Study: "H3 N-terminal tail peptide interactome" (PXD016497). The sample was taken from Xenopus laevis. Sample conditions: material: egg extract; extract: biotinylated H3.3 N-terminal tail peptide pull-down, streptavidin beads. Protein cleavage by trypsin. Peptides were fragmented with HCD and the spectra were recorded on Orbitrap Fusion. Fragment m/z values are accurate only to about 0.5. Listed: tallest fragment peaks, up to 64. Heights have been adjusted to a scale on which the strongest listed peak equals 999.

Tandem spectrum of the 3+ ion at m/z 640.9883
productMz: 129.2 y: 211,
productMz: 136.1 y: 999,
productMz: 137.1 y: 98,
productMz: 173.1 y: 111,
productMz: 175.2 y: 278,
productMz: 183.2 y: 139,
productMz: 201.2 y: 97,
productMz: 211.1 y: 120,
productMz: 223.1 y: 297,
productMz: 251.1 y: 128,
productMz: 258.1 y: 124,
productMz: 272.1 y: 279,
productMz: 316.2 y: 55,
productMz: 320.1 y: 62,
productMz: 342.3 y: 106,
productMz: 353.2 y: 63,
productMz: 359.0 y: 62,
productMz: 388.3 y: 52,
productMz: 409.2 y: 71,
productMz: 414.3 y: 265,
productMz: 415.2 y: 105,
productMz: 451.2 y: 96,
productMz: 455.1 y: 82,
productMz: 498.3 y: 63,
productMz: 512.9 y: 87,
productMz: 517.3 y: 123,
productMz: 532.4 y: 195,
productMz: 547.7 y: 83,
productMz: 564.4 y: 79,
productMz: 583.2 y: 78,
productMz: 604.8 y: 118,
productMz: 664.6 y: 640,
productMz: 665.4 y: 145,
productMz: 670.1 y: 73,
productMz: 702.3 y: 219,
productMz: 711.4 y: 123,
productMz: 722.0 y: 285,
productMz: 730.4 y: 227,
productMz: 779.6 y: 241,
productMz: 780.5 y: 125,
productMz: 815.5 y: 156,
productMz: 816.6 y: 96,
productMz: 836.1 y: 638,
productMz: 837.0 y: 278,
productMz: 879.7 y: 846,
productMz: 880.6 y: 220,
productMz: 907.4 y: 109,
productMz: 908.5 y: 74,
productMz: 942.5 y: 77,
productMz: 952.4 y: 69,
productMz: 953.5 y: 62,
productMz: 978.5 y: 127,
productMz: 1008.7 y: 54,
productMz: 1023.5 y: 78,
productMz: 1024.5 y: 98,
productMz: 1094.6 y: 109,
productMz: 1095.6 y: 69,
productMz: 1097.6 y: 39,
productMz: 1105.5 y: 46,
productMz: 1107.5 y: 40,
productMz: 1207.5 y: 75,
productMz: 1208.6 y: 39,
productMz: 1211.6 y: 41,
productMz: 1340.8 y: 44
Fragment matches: 175.2 is y(1), 451.2 is y(3), 564.4 is y(4), 711.4 is y(5), 907.4 is y(7), 1008.7 is y(8), 583.2 is y(9)++, 664.6 is y(10)++, 722.0 is y(11)++, 779.6 is y(12)++, 836.1 is y(13)++, 879.7 is y(14)++, 251.1 is b(2), 223.1 is a(2), 136.1 is immonium Y, 908.5 is y(7) isotope
Match: YSLDDYRTPVFIFER
P(correct): 99%
Alternatives: none close
PTMs: none; Matched intensity: 48%; Bond coverage: 12 of 14; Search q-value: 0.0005; Neutral mass: 1919.943 Da; Stretches of unproven order: P9-V10, F13-E14